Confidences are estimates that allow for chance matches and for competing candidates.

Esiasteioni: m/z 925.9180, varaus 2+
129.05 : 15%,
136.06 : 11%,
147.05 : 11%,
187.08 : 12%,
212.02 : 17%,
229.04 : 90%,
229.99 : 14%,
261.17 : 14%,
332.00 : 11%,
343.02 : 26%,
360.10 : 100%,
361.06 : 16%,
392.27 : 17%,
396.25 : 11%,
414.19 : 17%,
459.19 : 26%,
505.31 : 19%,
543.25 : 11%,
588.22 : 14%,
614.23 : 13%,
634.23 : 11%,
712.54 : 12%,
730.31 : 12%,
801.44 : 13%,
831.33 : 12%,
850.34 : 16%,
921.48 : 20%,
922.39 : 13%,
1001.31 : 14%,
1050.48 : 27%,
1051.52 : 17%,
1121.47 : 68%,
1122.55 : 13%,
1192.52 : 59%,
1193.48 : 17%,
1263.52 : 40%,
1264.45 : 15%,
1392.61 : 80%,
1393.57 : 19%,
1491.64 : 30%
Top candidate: [Carbamidomethyl]-GNMVEAAAEASEELMNK (confidence 0.45)
Peaks accounted for:
147.05	y1
261.17	y2
392.27	y3
505.31	y4
634.23	y5
850.34	y7
921.48	y8
1050.48	y9
1121.47	y10
1192.52	y11
1263.52	y12
1392.61	y13
1491.64	y14
229.04	b2
360.10	b3
459.19	b4
588.22	b5
730.31	b7
801.44	b8
1001.31	b10
129.05	y1-H2O
212.02	b2-NH3
343.02	b3-NH3
332.00	a3
361.06	b3 13C
922.39	y8 13C
1051.52	y9 13C
1122.55	y10 13C
1193.48	y11 13C
1264.45	y12 13C
1393.57	y13 13C

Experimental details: The proteins underwent trypsin digestion. Mass spectrometer: Orbitrap Fusion. Fragmentation method: HCD. Low-resolution MS/MS; allow 0.5 m/z on fragment masses.